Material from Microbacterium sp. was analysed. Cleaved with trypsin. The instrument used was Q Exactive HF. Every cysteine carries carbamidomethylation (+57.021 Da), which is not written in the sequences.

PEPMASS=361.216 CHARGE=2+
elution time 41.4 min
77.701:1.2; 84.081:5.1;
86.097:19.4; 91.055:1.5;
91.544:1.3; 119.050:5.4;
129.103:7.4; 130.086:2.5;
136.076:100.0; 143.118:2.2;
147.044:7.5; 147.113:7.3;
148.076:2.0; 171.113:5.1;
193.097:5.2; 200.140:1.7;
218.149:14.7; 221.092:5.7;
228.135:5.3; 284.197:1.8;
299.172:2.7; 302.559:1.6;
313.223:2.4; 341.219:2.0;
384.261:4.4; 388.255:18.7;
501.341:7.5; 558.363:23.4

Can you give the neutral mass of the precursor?
Applying (m/z − 1.00728) × 2 yields 720.417 Da.

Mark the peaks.
y1 = 147.113, y2 = 218.149, y4 = 388.255, y5 = 501.341, y6 = 558.363, b2 = 221.092, y1-H2O = 129.103, y1-NH3 = 130.086, y2-H2O = 200.140, y3-H2O = 313.223, a2 = 193.097, GI-CO internal = 143.118, GI internal = 171.113, GIG internal = 228.135, IGL internal = 284.197, GIGL internal = 341.219, imm(K-NH3) = 84.081, imm(L/I) = 86.097, imm(Y) = 136.076

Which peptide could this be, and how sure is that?
1) YGIGLAK [firm]

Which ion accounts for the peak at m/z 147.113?
m/z 147.113 is assigned as y1, that is, the last residue (K), charge 1+.

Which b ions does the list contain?
b2.

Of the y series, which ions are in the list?
y1, y2, y4, y5 and y6.

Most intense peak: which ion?
The peak at m/z 136.076 belongs to imm(Y), i.e. the immonium ion of tyrosine.